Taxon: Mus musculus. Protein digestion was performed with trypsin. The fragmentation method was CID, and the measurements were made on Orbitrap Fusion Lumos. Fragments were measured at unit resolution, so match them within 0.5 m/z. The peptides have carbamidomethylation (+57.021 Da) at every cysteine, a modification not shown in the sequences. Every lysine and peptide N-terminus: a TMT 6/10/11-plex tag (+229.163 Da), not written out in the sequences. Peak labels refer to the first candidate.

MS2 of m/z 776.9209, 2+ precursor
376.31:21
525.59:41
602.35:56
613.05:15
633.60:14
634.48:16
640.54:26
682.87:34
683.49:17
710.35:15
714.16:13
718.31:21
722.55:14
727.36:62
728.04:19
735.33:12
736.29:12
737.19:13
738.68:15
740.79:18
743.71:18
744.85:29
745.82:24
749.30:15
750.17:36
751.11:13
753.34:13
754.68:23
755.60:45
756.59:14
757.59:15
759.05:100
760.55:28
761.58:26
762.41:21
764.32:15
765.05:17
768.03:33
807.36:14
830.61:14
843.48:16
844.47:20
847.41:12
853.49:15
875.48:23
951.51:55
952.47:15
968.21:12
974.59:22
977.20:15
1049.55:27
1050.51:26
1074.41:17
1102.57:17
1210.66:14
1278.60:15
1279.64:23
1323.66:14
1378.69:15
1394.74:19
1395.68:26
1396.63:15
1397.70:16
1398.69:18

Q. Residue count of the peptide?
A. Residue count: 11.

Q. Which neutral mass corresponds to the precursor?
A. First m/z − 1.00728, then × 2: 1551.827 Da.

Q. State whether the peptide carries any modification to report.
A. None to report.

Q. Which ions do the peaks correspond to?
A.
* 602.35 = b4
* 768.03 = precursor-H2O++
* 875.48 = b6
* 951.51 = y7
* 952.47 = y7 isotope
* 974.59 = b7
* 1049.55 = y8-NH3
* 1102.57 = b8
* 1378.69 = b10

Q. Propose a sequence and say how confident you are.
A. GSLDCLVQIYR
Reliability: 98%

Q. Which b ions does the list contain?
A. b4, b6, b7, b8 and b10.